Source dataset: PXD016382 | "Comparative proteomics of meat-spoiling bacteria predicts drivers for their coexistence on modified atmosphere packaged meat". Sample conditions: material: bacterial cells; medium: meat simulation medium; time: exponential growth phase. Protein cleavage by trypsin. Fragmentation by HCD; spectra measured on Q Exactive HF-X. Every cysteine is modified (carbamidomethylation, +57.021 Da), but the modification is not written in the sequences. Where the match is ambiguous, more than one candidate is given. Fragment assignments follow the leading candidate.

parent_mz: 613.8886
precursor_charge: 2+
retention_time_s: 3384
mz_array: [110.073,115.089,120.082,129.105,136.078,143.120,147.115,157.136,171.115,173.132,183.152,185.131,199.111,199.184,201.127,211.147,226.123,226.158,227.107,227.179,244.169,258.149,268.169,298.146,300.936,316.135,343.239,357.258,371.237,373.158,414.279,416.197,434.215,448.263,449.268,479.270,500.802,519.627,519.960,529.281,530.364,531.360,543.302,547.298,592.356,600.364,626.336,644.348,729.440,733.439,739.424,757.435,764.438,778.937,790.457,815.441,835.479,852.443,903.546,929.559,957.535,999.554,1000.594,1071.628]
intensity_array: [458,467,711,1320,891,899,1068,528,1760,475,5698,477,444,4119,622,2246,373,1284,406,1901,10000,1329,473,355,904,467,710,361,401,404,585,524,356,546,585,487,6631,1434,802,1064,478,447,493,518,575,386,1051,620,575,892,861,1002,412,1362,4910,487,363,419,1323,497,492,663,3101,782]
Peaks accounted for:
- 147.115: y1 +K
- 244.169: y2 +P
- 357.258: y3 +I
- 733.439: y6 +FQT
- 790.457: y7 +G
- 903.546: y8 +I
- 1000.594: y9 +P
- 500.802: y9++
- 227.179: b2 +LL
- 129.105: y1-H2O
- 226.158: y2-H2O
- 199.184: a2
- 143.120: int IG-CO
- 171.115: int IG
- 183.152: int LP-CO
- 211.147: int LP
- 268.169: int PIG
- 543.302: int PIGFQ
- 644.348: int PIGFQT
- 120.082: imm(F)
Possible sequences: {"LLPIGFQTIPK": 0.99}
Modifications: none; Molecular formula: C60H99N13O14; Calculated monoisotopic mass: 1225.7434 Da; Precursor mass error: +15.6 ppm; Share of listed intensity explained: 64%; Bond coverage: 7 of 10; Measured neutral mass: 1225.763 Da